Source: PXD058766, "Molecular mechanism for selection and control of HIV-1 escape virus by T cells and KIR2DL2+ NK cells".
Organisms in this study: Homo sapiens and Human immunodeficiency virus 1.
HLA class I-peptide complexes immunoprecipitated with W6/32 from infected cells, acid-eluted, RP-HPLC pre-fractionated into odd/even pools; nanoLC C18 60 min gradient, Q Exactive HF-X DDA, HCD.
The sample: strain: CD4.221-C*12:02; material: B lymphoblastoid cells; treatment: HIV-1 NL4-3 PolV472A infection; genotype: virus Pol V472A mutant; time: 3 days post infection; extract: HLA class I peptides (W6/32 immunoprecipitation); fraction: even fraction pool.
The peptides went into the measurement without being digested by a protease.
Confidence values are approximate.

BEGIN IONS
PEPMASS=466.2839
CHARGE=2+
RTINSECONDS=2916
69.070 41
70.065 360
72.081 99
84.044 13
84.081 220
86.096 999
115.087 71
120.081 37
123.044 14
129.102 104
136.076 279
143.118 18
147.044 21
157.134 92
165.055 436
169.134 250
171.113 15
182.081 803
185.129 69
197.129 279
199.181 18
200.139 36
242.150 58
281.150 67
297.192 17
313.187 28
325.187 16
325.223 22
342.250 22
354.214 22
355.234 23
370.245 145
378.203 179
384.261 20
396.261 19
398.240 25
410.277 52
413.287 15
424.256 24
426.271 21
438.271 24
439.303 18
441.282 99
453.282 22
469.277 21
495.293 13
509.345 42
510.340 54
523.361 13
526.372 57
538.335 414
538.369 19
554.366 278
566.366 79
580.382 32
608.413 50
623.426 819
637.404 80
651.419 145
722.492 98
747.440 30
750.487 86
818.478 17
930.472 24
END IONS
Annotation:
182.081: y1 +Y
281.150: y2 +V
378.203: y3 +P
747.440: y7
818.478: y8 +A
185.129: b2 +IA
384.261: b4 +KA
441.282: b5 +G
554.366: b6 +I
651.419: b7 +P
750.487: b8 +V
424.256: b5-NH3
157.134: a2
413.287: a5
526.372: a6
623.426: a7
722.492: a8
143.118: GI-CO internal
169.134: PV-CO internal
171.113: GI internal
197.129: PV internal
200.139: AK internal
242.150: AGI internal
370.245: KAGI internal
70.065: imm P
72.081: imm V
84.081: imm K-NH3
86.096: imm L/I
136.076: imm Y
What it could be:
1. IAKAGIPVY (high)
Modified residues: none | Elemental formula: C45H74N10O11 | Precursor mass error: -0.7 ppm | Observed mass: 930.553 Da | Order not shown by the fragments: K3-A4